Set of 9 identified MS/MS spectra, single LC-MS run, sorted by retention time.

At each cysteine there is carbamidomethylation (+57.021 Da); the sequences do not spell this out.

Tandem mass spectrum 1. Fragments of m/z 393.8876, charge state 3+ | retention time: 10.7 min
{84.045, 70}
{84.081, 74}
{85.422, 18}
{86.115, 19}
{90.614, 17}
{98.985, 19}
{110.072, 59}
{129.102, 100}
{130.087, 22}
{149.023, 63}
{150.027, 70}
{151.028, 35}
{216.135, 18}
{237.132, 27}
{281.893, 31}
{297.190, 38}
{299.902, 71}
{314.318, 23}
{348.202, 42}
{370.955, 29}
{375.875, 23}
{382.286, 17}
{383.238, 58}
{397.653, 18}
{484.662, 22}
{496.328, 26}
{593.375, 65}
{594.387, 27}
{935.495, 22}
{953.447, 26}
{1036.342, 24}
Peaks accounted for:
383.238 y3+
496.328 y4+
593.375 y5+
297.190 y5++
129.102 y1-H2O+
130.087 y1-NH3+
348.202 int PIH
84.045 imm(E-H2O)
84.081 imm(K-NH3)
110.072 imm(H)
Sequences that fit: {"QENSKPIHVK": "90%"}
Monoisotopic mass: 1178.6408 Da
Share of listed intensity explained: 47%
Taxon: Bacillus atrophaeus
Precursor neutral mass: 1178.641 Da

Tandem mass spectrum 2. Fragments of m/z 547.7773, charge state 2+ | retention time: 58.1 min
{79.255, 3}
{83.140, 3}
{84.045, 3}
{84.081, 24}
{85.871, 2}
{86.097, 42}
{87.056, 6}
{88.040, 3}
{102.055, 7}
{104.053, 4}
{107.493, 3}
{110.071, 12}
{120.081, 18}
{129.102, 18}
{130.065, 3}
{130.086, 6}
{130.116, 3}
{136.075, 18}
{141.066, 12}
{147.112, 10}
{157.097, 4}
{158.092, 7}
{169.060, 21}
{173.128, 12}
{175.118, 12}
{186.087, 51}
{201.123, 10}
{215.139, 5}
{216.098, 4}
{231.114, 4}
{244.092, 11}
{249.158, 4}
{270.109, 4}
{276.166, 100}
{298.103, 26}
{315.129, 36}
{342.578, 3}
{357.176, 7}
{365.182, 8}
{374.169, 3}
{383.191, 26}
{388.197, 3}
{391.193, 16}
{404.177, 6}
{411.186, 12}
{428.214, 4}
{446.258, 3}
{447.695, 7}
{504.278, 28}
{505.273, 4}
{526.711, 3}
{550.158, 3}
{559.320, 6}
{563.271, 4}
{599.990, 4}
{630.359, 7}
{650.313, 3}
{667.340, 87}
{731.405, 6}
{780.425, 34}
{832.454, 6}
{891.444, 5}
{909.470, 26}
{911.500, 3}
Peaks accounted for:
175.118 y1+
276.166 y2+
391.193 y3+
504.278 y4+
667.340 y5+
780.425 y6+
909.470 y7+
186.087 b2+
315.129 b3+
428.214 b4+
374.169 y3-NH3+
650.313 y5-NH3+
169.060 b2-NH3+
298.103 b3-NH3+
411.186 b4-NH3+
158.092 a2+
216.098 int NE-CO
244.092 int NE
357.176 int NEL
84.045 imm(E-H2O)
86.097 imm(L/I)
87.056 imm(N)
88.040 imm(D)
102.055 imm(E)
136.075 imm(Y)
Sequences that fit: {"ANELYIDTR": "99%"}
Monoisotopic mass: 1093.5404 Da
Share of listed intensity explained: 68%
Taxon: Bacillus atrophaeus
Precursor neutral mass: 1093.540 Da

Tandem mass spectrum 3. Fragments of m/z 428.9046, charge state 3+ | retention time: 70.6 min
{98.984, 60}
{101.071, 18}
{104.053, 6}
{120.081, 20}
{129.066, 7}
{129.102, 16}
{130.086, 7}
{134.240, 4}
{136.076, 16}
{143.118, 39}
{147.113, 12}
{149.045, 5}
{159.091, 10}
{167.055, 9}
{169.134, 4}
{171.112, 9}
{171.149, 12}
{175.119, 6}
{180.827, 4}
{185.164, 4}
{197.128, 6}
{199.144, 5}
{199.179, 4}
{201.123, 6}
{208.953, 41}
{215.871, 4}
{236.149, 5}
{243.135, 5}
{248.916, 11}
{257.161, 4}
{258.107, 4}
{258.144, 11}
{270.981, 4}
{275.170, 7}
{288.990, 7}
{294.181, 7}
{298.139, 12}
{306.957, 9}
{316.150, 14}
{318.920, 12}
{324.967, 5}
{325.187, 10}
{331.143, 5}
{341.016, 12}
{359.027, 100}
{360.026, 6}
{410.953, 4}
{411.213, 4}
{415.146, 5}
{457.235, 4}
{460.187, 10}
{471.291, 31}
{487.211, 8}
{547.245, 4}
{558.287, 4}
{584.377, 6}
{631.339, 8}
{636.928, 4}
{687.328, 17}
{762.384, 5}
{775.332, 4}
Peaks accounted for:
147.113 y1+
275.170 y2+
471.291 y4+
236.149 y4++
584.377 y5+
331.143 b3+
460.187 b4+
129.102 y1-H2O+
130.086 y1-NH3+
257.161 y2-H2O+
258.144 y2-NH3+
101.071 imm(Q)
104.053 imm(M)
Sequences that fit: {"MAQELQIPVQK": "90%"}
Monoisotopic mass: 1283.6908 Da
Share of listed intensity explained: 20%
Taxon: Bacillus atrophaeus
Precursor neutral mass: 1283.692 Da

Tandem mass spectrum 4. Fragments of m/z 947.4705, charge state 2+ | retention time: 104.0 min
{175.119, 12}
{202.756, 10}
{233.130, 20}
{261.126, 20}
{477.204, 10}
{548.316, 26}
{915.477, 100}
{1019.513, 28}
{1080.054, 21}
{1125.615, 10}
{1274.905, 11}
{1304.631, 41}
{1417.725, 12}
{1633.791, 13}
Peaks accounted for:
175.119 y1+
548.316 y4+
1019.513 y8+
1304.631 y11+
1417.725 y12+
1633.791 y14+
261.126 b2+
477.204 b4+
233.130 a2+
Sequences that fit: {"M[Oxidation]LSEIGEVENVEPYIR": "90%"}
Monoisotopic mass: 1892.9190 Da
Share of listed intensity explained: 54%
Taxon: Bacillus atrophaeus
Precursor neutral mass: 1892.926 Da

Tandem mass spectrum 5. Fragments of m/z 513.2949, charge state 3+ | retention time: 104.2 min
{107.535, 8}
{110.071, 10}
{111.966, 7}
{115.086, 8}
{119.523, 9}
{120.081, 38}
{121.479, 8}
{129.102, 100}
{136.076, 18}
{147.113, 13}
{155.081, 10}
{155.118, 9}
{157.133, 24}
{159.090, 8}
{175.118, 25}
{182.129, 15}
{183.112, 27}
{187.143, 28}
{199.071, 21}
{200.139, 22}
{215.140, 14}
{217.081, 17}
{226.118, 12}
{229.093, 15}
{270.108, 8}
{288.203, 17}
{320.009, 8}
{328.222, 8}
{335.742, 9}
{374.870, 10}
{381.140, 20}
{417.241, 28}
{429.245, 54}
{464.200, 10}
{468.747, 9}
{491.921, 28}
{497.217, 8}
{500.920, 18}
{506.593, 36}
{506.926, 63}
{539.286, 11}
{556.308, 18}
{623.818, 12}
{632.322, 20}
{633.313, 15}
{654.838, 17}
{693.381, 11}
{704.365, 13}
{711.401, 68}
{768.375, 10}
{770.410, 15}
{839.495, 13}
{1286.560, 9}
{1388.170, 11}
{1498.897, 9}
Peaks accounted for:
147.113 y1+
429.245 y4+
770.410 y7+
215.140 b2+
328.222 b3+
556.308 b5+
129.102 y1-H2O+
539.286 b5-NH3+
187.143 a2+
Sequences that fit: {"TLLNNLVNNLPQGK": "90%"}
Monoisotopic mass: 1536.8624 Da
Share of listed intensity explained: 25%
Taxon: Bacillus atrophaeus
Precursor neutral mass: 1536.863 Da

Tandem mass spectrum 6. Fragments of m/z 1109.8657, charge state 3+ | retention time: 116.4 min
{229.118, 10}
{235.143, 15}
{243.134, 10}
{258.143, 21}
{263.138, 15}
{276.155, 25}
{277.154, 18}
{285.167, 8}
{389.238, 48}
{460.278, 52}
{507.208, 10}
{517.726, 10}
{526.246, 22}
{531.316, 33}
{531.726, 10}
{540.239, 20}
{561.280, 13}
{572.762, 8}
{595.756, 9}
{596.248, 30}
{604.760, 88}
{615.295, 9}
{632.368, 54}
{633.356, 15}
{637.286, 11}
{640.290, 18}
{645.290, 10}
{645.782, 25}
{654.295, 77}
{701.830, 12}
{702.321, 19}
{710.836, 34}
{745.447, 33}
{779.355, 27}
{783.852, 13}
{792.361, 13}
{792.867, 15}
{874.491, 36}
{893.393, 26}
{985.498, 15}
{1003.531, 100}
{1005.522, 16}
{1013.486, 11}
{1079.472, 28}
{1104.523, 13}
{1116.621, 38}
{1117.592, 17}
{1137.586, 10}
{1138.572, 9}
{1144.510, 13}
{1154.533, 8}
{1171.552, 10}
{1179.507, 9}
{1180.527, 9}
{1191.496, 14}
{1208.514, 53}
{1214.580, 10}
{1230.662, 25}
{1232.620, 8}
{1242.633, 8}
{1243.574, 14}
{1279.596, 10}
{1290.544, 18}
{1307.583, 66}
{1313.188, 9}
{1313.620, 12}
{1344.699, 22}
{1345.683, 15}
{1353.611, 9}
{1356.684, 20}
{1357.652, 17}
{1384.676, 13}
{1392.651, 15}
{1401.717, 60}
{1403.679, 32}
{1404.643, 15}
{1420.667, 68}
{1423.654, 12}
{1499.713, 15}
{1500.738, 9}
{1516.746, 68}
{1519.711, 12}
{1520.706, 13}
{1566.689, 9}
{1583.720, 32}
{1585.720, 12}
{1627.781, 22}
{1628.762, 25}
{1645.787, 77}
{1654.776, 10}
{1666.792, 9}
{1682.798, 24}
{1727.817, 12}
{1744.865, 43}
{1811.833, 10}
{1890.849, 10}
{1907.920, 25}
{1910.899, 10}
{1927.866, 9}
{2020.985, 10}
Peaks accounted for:
276.155 y2+
389.238 y3+
460.278 y4+
531.316 y5+
632.368 y6+
745.447 y7+
874.491 y8+
1003.531 y9+
1116.621 y10+
1230.662 y11+
1344.699 y12+
1401.717 y13+
1516.746 y14+
1645.787 y15+
1744.865 y16+
1907.920 y17+
2020.985 y18+
285.167 b2+
561.280 b4+
779.355 b6+
893.393 b7+
1079.472 b8+
540.239 b8++
1208.514 b9+
604.760 b9++
1307.583 b10+
654.295 b10++
1420.667 b11+
710.836 b11++
1583.720 b12+
792.361 b12++
1682.798 b13+
1811.833 b14+
258.143 y2-H2O+
1499.713 y14-NH3+
1627.781 y15-H2O+
1628.762 y15-NH3+
1727.817 y16-NH3+
615.295 b5-NH3+
531.726 b8-NH3++
1144.510 b9-CH4SO+
1191.496 b9-NH3+
595.756 b9-H2O++
596.248 b9-NH3++
1290.544 b10-NH3+
645.290 b10-H2O++
645.782 b10-NH3++
701.830 b11-H2O++
702.321 b11-NH3++
1566.689 b12-NH3+
783.852 b12-NH3++
1154.533 b19-NH3++
1180.527 a9+
1279.596 a10+
229.118 int EV
235.143 int YV-CO
243.134 int IE
263.138 int YV
277.154 int LY
507.208 int YVED
792.867 b12++ 13C
Sequences that fit: {"QRFEAM[Oxidation]NWEVLYVEDGNNIEELTAALEK": "99%"}
Monoisotopic mass: 3326.5765 Da
Share of listed intensity explained: 78%
Taxon: Bacillus atrophaeus
Precursor neutral mass: 3326.575 Da

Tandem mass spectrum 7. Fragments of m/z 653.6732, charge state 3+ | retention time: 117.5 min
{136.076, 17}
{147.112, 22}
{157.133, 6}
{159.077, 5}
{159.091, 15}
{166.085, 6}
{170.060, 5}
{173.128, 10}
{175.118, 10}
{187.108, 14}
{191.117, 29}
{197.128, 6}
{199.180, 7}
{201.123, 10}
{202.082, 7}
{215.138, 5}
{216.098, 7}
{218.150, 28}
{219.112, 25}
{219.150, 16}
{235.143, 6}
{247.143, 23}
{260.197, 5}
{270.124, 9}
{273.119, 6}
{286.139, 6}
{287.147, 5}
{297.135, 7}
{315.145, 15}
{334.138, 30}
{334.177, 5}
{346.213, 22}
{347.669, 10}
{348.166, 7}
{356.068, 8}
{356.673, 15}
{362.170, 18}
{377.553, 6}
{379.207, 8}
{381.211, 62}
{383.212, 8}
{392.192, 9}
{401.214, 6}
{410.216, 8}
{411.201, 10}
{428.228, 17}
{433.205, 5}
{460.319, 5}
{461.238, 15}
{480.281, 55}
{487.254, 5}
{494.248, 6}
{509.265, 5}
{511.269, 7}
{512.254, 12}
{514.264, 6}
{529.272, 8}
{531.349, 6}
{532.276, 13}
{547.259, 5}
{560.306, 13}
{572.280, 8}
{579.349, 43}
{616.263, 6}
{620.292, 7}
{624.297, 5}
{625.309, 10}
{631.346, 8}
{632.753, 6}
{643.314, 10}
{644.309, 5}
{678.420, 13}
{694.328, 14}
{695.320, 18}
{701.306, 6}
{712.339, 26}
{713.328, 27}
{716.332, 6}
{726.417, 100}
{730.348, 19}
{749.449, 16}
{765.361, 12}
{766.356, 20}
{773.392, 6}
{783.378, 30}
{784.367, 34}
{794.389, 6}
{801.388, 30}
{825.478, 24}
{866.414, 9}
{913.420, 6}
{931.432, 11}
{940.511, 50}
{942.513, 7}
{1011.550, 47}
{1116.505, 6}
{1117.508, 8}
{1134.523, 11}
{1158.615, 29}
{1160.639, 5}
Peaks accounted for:
147.112 y1+
218.150 y2+
381.211 y3+
480.281 y4+
579.349 y5+
726.417 y6+
825.478 y7+
940.511 y8+
1011.550 y9+
1158.615 y10+
315.145 b2+
428.228 b3+
529.272 b4+
643.314 b5+
730.348 b6+
801.388 b7+
1134.523 b10+
201.123 y2-NH3+
297.135 b2-H2O+
410.216 b3-H2O+
411.201 b3-NH3+
511.269 b4-H2O+
512.254 b4-NH3+
625.309 b5-H2O+
712.339 b6-H2O+
713.328 b6-NH3+
783.378 b7-H2O+
784.367 b7-NH3+
931.432 b8-NH3+
1116.505 b10-H2O+
287.147 a2+
773.392 a7+
159.077 int SA
191.117 int AF-CO
197.128 int IT-H2O
202.082 int NS
215.138 int IT
216.098 int TN
219.112 int AF
219.150 int VF-CO
247.143 int VF
273.119 int NSA
286.139 int ADV
334.138 int FAD
334.177 int VYA
346.213 int VFV
362.170 int DVF
433.205 int FADV
461.238 int DVFV
136.076 imm(Y)
159.091 imm(W)
1117.508 b10-H2O+ 13C
Sequences that fit: {"QWITNSAFADVFVVYAK": "99%"}
Monoisotopic mass: 1957.9938 Da
Share of listed intensity explained: 72%
Taxon: Bacillus atrophaeus
Precursor neutral mass: 1957.998 Da

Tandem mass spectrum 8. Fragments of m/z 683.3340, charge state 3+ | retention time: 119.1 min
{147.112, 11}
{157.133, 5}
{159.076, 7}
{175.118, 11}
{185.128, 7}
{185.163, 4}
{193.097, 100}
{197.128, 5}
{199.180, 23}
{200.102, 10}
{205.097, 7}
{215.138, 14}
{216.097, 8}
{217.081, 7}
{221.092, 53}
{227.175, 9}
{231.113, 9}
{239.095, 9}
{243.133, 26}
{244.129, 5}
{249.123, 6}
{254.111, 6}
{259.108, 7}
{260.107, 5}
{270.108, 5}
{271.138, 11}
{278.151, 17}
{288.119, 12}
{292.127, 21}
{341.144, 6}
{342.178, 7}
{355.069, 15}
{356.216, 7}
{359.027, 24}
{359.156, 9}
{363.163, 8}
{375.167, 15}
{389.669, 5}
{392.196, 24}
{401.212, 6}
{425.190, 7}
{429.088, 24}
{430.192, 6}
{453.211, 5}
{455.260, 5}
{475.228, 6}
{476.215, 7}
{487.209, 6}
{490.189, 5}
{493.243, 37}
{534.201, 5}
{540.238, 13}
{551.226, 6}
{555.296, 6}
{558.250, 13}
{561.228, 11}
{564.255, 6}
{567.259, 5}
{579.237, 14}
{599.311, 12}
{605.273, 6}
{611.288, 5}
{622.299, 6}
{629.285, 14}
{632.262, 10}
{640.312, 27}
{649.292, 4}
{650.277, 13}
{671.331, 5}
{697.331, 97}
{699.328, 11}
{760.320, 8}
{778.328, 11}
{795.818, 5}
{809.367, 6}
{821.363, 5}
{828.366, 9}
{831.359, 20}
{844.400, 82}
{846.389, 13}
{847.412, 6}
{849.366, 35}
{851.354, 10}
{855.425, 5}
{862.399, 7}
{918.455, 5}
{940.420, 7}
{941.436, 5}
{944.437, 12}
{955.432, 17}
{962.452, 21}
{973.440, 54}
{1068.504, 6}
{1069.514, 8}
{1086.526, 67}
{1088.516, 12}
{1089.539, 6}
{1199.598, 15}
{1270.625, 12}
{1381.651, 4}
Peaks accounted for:
147.112 y1+
278.151 y2+
392.196 y3+
493.243 y4+
640.312 y5+
697.331 y6+
844.400 y7+
973.440 y8+
1086.526 y9+
1199.598 y10+
1270.625 y11+
221.092 b2+
292.127 b3+
579.237 b6+
650.277 b7+
778.328 b8+
849.366 b9+
962.452 b10+
375.167 y3-NH3+
475.228 y4-H2O+
476.215 y4-NH3+
622.299 y5-H2O+
955.432 y8-H2O+
1068.504 y9-H2O+
1069.514 y9-NH3+
490.189 b5-H2O+
561.228 b6-H2O+
632.262 b7-H2O+
760.320 b8-H2O+
831.359 b9-H2O+
944.437 b10-H2O+
193.097 a2+
157.133 int AI-CO
159.076 int AS
185.128 int AI
199.180 int IL-CO
200.102 int AQ
205.097 int FG
215.138 int LE-CO
216.097 int TN
217.081 int SE
227.175 int IL
231.113 int FT-H2O
243.133 int LE
249.123 int FT
270.108 int ASE-H2O
271.138 int AAQ
288.119 int ASE
342.178 int AAQA
356.216 int ILE
359.156 int ASEA
363.163 int FTN
453.211 int FGFT
Sequences that fit: {"GYASEAAQAILEFGFTNMK": "99%"}
Monoisotopic mass: 2046.9721 Da
Share of listed intensity explained: 74%
Taxon: Bacillus atrophaeus
Precursor neutral mass: 2046.980 Da

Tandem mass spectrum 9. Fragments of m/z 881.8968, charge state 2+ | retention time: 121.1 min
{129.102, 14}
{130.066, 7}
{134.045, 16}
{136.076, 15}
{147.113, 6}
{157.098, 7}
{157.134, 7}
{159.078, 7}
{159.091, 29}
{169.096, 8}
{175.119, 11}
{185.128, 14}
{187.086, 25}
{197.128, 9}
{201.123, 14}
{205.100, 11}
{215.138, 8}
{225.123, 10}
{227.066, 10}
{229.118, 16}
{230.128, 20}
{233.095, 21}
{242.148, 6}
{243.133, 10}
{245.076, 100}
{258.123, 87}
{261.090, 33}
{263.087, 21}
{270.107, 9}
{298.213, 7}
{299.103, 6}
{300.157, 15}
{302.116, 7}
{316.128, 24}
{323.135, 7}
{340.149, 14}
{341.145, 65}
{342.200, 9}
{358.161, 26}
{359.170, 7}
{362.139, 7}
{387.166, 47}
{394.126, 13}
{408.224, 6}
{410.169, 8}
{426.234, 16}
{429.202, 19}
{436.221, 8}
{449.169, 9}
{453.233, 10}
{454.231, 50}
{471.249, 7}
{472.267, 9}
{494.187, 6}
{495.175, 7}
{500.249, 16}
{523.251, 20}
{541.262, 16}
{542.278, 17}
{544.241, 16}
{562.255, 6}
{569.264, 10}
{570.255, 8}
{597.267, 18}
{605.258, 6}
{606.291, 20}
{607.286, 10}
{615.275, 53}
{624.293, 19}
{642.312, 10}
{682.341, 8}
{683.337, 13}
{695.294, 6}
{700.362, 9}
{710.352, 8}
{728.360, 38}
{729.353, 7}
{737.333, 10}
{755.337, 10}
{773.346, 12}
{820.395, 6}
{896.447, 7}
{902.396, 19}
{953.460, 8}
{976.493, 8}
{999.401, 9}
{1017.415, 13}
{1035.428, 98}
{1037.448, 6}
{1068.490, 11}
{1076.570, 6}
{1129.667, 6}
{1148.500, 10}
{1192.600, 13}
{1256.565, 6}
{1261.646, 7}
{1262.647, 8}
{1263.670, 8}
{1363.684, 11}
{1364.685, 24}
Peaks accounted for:
134.045 y1+
263.087 y2+
394.126 y3+
495.175 y4+
695.294 y6+
1035.428 y10+
258.123 b2+
387.166 b3+
500.249 b4+
615.275 b5+
728.360 b6+
896.447 b8+
1068.490 b10+
245.076 y2-H2O+
1017.415 y10-H2O+
597.267 b5-H2O+
710.352 b6-H2O+
230.128 a2+
359.170 a3+
700.362 a6+
340.149 int ELD-H2O
341.145 int PAGD
342.200 int LDL
358.161 int ELD
362.139 int TME
449.169 int STME
454.231 int PAGDL
541.262 int PAGDLS
544.241 int WELD
159.091 imm(W)
Sequences that fit: {"AWELDLPAGDLSTMED": "99%"}
Monoisotopic mass: 1761.7767 Da
Share of listed intensity explained: 52%
Taxon: Bacillus atrophaeus
Precursor neutral mass: 1761.779 Da

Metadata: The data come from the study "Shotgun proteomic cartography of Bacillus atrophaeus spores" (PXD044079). Origin (species): Bacillus atrophaeus ATCC 9372. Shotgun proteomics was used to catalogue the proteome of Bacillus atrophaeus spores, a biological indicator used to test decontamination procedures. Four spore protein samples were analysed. Recorded for this sample: strain: ATCC 9372; material: spores; extract: SDS-PAGE single band, trypsin digest. Proteins were digested with trypsin. Tandem mass spectra were obtained on Q Exactive HF.